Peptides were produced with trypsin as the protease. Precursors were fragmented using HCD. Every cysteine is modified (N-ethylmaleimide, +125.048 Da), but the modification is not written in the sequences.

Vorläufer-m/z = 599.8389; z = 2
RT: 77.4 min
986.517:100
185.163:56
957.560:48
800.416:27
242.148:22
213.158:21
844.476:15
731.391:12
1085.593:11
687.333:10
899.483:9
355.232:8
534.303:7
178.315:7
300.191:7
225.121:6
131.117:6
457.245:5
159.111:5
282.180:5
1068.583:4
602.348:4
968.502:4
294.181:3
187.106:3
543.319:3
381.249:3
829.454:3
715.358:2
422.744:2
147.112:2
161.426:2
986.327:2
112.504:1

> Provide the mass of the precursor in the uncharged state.
1197.663 Da, obtained as 2 × (m/z − 1.00728).

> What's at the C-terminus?
Lysine, i.e. K.

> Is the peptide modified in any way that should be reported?
No, none to report.

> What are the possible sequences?
LVSVLTEYFK [almost certain]

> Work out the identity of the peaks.
* 986.517 = y8
* 185.163 = a2
* 800.416 = y6
* 213.158 = b2
* 1085.593 = y9
* 687.333 = y5
* 899.483 = y7
* 300.191 = b3
* 457.245 = y3
* 159.111 = internal-VS-CO
* 282.180 = b3-H2O
* 968.502 = y8-H2O
* 294.181 = y2
* 187.106 = internal-VS
* 381.249 = b4-H2O
* 147.112 = y1
Likely co-fragmented peptide: IQLIENLLDK, 2+, precursor 599.85. Ions: b2 242.148, b3 355.232, y5 602.348, y6 731.391, y7 844.476, y8 957.560